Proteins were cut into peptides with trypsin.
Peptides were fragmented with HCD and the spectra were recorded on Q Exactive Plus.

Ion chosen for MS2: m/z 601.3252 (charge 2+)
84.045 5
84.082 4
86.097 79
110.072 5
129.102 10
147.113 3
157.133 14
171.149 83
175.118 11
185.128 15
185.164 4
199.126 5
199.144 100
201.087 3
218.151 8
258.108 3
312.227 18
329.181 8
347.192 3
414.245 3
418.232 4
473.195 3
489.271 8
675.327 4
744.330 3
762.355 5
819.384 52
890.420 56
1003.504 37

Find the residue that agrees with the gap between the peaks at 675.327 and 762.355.
That is a gap of 87.028, so it matches serine (S) (residue mass 87.032).

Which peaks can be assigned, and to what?
Imm-E-H2O (84.05) | Imm-K-NH3 (84.08) | Imm-L/I (86.10) | y1-H2O (129.10) | y1 (147.11) | internal IA-CO (157.13) | a2 (171.15) | internal IA (185.13) | b2 (199.14) | internal EA (201.09) | y2 (218.15) | internal GEA (258.11) | b3 (312.23) | y3-H2O (329.18) | y3 (347.19) | y4 (418.23) | y5 (489.27) | y7 (675.33) | y8 (762.36) | y9 (819.38) | y10 (890.42) | y11 (1003.50)

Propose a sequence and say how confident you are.
VVIAGSGEAAEAK, near certain